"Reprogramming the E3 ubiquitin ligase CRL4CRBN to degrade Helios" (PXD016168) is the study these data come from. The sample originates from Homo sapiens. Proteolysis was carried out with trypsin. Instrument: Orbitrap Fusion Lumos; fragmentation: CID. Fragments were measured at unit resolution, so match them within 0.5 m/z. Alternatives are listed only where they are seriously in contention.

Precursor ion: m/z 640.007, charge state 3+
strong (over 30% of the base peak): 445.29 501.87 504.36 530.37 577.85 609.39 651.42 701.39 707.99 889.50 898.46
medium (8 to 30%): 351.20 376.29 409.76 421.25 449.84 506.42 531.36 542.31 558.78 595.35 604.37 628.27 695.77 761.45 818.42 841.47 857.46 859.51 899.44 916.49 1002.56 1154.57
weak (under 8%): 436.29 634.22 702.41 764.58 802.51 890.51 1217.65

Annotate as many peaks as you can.
y3 +FNR	436.29
y5 +PA	604.37
y6 +P	701.39
y6²⁺	351.20
y7 +T	802.51
y8 +G	859.51
y9 +G	916.49
b5	761.45
b6 +G	818.42
b6²⁺	409.76
b7 +A	889.50
b8 +I	1002.56
b8²⁺	501.87
b9²⁺ +G	530.37
b10²⁺ +G	558.78
b11 +T	1217.65
b11²⁺	609.39
y8-H2O	841.47
y8-H2O²⁺	421.25
y9-H2O²⁺	449.84
y10-H2O²⁺	506.42
b7²⁺ or b2-NH3	445.29
p-H2O³⁺	634.22
y6 M+1	702.41
b7 M+1	890.51

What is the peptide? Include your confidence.
(+229.16)-TMEGIGAIGGTPPAFNR
Confidence: 0.99